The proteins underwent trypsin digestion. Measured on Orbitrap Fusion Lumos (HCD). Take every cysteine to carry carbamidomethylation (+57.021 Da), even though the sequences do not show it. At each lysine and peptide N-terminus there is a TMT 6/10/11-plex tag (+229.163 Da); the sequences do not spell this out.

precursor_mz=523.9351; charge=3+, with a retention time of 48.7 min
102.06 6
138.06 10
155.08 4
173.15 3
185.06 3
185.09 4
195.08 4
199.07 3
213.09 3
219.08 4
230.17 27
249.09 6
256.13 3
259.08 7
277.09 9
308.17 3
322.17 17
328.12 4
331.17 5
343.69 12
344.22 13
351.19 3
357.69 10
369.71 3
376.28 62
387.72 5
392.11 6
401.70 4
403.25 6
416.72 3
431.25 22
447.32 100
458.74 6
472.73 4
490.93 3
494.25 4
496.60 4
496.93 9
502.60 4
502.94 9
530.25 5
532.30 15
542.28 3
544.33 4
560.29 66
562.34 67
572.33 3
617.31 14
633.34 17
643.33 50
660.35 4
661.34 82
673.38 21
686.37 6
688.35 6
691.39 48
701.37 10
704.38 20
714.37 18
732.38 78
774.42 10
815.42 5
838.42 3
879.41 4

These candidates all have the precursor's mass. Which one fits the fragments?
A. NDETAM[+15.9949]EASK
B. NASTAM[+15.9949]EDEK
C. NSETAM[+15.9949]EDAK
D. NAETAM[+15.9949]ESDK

The answer is C. Matched b and y ion counts: 2 for A, 2 for B, 11 for C and 2 for D.

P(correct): 0.99
Fragment annotation: 447.32 [y2], 661.34 [b4], 732.38 [b5], 562.34 [y3], 560.29 [b3], 376.28 [y1], 643.33 [b4-H2O], 691.39 [y4], 230.17 [tag ion], 431.25 [b2], 673.38 [y4-H2O], 704.38 [a5], 714.37 [b5-H2O], 633.34 [a4], 532.30 [a3], 344.22 [b1], 774.42 [y5-CH4SO], 277.09 [internal M[+15.9949]E], 259.08 [internal M[+15.9949]E-H2O], 392.11 [internal M[+15.9949]ED], 249.09 [internal M[+15.9949]E-CO], 102.06 [imm E], 403.25 [a2], 815.42 [b6-CH4SO], 879.41 [b6], 544.33 [y3-H2O], 502.60 [parent-CH4SO(3+)], 219.08 [internal AM[+15.9949]], 838.42 [y5], 542.28 [b3-H2O]